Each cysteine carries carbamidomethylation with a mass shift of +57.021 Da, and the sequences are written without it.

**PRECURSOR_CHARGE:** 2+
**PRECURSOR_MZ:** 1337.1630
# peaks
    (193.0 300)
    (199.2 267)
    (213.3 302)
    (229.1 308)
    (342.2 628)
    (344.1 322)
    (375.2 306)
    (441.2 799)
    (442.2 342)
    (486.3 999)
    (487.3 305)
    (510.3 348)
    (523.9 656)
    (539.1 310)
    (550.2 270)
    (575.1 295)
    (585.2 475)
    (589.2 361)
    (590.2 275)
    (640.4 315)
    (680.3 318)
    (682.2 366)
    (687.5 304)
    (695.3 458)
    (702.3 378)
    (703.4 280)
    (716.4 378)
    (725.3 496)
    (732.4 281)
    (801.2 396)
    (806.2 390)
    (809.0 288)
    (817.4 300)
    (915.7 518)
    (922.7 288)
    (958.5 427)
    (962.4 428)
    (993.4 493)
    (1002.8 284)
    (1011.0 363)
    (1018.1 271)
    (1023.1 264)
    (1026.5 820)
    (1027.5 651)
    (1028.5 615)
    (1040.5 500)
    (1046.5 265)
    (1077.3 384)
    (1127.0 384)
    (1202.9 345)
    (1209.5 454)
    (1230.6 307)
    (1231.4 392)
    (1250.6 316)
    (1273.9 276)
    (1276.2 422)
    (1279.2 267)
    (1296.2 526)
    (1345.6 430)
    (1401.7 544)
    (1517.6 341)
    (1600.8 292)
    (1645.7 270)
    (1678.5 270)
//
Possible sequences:
1) LIDVQVFVDQN[+0.9840]GNGFPEANEPITR - 0.65
2) LIDVQVFVDQNGN[+0.9840]GFPEANEPITR - 0.10
3) LIDVQVFVDQNGNGFPEAN[+0.9840]EPITR - 0.05
What each peak is (first sequence): 486.3 = y4; 1026.5 = y9; 1230.6 = y11; 1401.7 = y13; 342.2 = b3; 441.2 = b4; 199.2 = a2; 640.4 = a6; 487.3 = y4 isotope; 1027.5 = y9 isotope

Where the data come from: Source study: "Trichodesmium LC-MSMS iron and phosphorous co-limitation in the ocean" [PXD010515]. Organism(s): Trichodesmium erythraeum IMS101. Sample details: strain: IMS101. The peptides result from digestion with trypsin. Source instrument: Orbitrap Fusion. Fragment masses are of low resolution, good to about 0.5 m/z.